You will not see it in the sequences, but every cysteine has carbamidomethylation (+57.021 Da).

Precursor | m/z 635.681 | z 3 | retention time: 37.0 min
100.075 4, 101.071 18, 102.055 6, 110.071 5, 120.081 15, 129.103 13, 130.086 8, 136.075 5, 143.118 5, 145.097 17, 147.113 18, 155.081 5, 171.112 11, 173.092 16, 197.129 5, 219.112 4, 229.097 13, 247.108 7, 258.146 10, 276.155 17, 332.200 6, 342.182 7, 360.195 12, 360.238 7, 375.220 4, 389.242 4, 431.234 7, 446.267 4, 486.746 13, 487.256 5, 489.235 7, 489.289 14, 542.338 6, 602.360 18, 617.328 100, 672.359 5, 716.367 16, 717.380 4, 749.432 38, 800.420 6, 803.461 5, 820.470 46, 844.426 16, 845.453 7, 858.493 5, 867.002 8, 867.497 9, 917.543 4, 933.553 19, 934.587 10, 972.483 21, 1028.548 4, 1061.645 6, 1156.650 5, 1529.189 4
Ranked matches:
#1 ATSTRAQQQLAFLEGRK (0.99)
Modifications: none | Calculated mass: 1904.0228 Da | Taxon: Homo sapiens | Stretches of unproven order: A1-T2, S3-Q7, L13-E14, G15-R16
Annotated peaks: 820.47 y7 | 749.43 y6 | 972.48 b9 | 933.55 y8 | 147.11 y1 | 101.07 Imm-Q | 602.36 y5 | 145.10 a2 | 844.43 b8 | 173.09 b2 | 716.37 b7 | 120.08 Imm-F | 486.75 b9++ | 129.10 y1-H2O | 130.09 y1-NH3 | 360.24 y3 | 102.06 Imm-E | 155.08 b2-H2O | 219.11 int(AF) | 375.22 y6++

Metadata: The material is from Homo sapiens. The proteins were cleaved with trypsin. Spectra were acquired by HCD fragmentation.